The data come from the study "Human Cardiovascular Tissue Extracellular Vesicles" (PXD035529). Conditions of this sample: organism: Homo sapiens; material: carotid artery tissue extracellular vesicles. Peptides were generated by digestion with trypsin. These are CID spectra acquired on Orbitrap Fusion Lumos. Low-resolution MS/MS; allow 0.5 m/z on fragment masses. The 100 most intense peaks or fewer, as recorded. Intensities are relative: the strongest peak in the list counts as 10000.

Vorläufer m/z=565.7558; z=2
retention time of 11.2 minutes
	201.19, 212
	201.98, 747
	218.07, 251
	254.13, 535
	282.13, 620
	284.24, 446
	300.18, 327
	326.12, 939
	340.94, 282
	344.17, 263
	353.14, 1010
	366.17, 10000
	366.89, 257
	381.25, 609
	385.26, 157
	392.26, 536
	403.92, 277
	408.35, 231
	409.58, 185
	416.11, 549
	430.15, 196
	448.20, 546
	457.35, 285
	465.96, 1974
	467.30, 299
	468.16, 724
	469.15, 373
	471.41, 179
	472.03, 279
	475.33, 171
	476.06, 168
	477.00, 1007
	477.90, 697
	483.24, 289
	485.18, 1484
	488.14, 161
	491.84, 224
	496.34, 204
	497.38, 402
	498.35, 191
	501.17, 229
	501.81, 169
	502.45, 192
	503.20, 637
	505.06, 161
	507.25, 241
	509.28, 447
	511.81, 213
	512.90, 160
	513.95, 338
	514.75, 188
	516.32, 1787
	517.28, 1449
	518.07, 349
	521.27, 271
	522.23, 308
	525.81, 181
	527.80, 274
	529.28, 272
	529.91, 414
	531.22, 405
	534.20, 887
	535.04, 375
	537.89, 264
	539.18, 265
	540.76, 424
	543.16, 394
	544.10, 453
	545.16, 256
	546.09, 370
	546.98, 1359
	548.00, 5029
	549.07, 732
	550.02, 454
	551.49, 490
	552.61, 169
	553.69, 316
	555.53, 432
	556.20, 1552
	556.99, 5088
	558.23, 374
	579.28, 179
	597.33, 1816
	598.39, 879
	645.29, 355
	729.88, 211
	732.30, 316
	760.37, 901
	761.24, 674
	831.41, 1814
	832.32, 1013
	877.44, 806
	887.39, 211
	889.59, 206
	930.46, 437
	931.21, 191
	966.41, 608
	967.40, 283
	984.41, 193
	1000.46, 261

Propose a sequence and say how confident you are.
EAVAM(diox)ESYAK
Match probability: 0.90

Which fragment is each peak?
precursor-H2O++: 556.99
y8++: 465.96
y5: 597.33
y7: 831.41
b5-H2O: 516.32
y7 isotope: 832.32
b4-H2O: 353.14
y6: 760.37
b5: 534.20
y5 isotope: 598.39
b3-H2O: 282.13
y3: 381.25
b9-H2O: 966.41
y8: 930.46
b5 isotope: 535.04
b6-H2O: 645.29
b3: 300.18
b7-H2O: 732.30
b9-H2O isotope: 967.40

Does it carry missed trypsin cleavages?
No site was missed.

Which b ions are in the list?
b3 and b5.

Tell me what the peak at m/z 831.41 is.
Assignment for m/z 831.41: y7, i.e. the last 7 residues (AMESYAK), charge 1+.